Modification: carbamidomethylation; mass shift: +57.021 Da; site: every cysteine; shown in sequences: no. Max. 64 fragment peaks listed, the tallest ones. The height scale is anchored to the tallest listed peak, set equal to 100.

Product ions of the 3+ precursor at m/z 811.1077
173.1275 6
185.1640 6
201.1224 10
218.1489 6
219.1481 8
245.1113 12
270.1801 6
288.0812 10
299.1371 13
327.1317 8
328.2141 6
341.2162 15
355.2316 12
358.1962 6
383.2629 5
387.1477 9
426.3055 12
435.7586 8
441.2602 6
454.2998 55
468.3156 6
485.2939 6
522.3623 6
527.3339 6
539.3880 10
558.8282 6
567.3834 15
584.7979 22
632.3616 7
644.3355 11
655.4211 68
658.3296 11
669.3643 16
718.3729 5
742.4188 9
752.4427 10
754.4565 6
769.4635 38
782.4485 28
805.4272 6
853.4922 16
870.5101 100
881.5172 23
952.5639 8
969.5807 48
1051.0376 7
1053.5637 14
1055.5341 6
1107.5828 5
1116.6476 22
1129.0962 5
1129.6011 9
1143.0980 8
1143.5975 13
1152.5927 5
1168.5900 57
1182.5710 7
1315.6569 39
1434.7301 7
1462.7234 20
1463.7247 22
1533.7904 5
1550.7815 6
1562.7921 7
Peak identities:
  218.15 y2 +AK
  655.42 y6
  328.21 y6 2+
  769.46 y7 +N
  870.51 y8 +T
  435.76 y8 2+
  969.58 y9 +V
  485.29 y9 2+
  1116.65 y10 +F
  558.83 y10 2+
  632.36 y11 2+ +F
  1550.78 y14 +GDD
  669.36 b6
  782.45 b7 +I
  881.52 b8 +V
  441.26 b8 2+
  1053.56 b10 +GD
  1168.59 b11 +D
  584.80 b11 2+
  1315.66 b12 +F
  658.33 b12 2+
  1462.72 b13 +F
  1051.04 b19 2+
  1107.58 b20 2+ +L
  1143.10 b21 2+ +A
  201.12 y2-NH3
  752.44 y7-NH3
  853.49 y8-NH3
  754.46 a7
  1434.73 a13
  805.43 precursor-NH3 3+
  270.18 internal IVG
  288.08 internal GDD
  341.22 internal VQI
  387.15 internal VGDD
  1143.60 b21 2+ isotope
  1463.72 b13 isotope
Proposed sequence: IGDRVQIVGDDFFVTNPARLAK
Posterior probability: 99%
Close rivals: -
Modifications: none
Elemental formula: C109H175N31O32
Theoretical neutral mass: 2430.3019 Da
Precursor error: -0.3 ppm
Matched intensity: 73%
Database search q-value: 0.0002

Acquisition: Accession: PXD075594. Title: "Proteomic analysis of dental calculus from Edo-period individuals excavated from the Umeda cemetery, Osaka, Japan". The sample: organism: Homo sapiens; material: dental calculus (archaeological). enzyme=trypsin. Acquired on Q Exactive Plus with HCD.